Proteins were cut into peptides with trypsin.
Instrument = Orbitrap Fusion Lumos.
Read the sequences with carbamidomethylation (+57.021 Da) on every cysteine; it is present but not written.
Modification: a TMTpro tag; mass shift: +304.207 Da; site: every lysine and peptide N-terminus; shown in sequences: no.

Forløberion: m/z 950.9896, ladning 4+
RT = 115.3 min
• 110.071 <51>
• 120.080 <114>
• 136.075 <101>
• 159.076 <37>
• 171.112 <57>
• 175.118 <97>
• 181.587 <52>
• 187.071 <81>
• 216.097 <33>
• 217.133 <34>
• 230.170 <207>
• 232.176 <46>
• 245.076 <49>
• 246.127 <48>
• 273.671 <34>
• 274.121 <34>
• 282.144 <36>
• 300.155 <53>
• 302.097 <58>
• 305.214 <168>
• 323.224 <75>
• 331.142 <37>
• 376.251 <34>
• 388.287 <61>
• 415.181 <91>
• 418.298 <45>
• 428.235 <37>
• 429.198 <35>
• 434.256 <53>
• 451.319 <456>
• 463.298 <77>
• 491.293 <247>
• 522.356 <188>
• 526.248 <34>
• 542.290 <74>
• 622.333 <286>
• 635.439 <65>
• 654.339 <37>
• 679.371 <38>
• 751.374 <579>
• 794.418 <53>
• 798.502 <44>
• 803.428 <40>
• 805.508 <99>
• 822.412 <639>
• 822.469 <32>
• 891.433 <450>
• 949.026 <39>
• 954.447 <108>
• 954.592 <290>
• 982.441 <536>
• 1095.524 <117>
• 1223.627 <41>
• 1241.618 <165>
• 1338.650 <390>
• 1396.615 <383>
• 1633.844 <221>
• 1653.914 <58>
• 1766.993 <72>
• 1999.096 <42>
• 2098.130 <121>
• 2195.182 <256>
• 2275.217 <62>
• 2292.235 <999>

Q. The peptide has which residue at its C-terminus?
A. K = lysine.

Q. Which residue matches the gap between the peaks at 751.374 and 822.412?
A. Gap: 71.038 | Match: alanine (A) | Residue mass: 71.037

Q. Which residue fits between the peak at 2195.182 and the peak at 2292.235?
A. Observed 97.053, residue mass 97.053, matched to proline (P).

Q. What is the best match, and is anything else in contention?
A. WMEACLGEDLPPTTELEEGLRN(+0.98)GVYLAK 0.95

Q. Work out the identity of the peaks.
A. y18 at 2292.24; b4 at 822.41; b3 at 751.37; b5 at 982.44; y1 at 451.32; b9 at 1396.62; y6 at 954.59; b2 at 622.33; y17 at 2195.18; b1 at 491.29; y2 at 522.36; intact tag at 305.21; y16 at 2098.13; b6 at 1095.52; a5 at 954.45; imm. Y at 136.08; internal LGED at 415.18; internal GE at 187.07; a1 at 463.30; y13 at 1766.99; y3 at 635.44; y18-NH3 at 2275.22; y12 at 1653.91; internal GED at 302.10; internal LG at 171.11; internal LGE at 300.16; a4 at 794.42; internal ED at 245.08; internal CL-CO at 246.13; y4 at 798.50; internal GE-CO at 159.08; internal CLG at 331.14; internal LGE-H2O at 282.14; internal PTTE at 429.20; internal CL at 274.12; internal PPTTE at 526.25

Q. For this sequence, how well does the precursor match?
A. Taking 950.9897 as the calculated m/z, the error equals -0.1 ppm.

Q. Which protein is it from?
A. Ras GTPase-activating-like protein IQGAP1 (Iqgap1, Q9JKF1), residues 53 to 80 (not unique: other genes encoding it, 1).

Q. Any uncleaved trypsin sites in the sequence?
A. 1, C-terminal to R21.